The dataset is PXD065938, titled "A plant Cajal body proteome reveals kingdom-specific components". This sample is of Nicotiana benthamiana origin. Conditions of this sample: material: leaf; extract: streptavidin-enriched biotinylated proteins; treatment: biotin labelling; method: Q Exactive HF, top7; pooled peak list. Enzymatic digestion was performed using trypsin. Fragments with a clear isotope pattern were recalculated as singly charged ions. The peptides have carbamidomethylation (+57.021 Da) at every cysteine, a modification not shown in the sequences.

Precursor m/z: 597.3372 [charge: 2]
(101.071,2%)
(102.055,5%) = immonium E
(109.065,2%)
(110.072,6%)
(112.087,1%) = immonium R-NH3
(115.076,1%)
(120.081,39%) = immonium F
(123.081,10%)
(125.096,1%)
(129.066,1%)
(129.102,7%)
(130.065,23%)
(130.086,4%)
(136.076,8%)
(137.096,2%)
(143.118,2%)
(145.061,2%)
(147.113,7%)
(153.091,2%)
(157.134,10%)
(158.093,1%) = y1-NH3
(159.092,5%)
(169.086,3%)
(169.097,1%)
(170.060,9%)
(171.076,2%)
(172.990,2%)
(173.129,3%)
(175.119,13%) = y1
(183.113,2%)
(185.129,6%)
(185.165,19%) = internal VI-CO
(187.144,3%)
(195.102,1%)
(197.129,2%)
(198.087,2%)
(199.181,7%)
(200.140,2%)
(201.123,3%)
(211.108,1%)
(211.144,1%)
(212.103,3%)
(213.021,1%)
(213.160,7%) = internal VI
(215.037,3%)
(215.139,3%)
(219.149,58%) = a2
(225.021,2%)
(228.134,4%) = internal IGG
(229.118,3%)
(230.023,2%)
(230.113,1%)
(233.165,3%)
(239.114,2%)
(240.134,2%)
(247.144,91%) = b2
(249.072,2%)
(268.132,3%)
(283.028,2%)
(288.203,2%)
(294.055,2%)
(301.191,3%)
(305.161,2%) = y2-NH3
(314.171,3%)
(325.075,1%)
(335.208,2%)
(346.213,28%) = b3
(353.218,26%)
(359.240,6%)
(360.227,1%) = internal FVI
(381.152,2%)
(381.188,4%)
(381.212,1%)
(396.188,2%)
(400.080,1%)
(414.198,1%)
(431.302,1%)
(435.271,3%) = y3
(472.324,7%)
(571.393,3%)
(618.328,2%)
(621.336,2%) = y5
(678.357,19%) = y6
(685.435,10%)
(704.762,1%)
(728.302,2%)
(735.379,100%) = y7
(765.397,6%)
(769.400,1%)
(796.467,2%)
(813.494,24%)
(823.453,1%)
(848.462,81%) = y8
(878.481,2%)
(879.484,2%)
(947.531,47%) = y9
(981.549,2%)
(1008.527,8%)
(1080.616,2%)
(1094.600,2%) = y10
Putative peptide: VFVIGGGEIFR
Match probability: 0.99
Mods: none
Formula: C57H88N14O14
Precursor error: -0.5 ppm
Precursor neutral mass: 1192.660 Da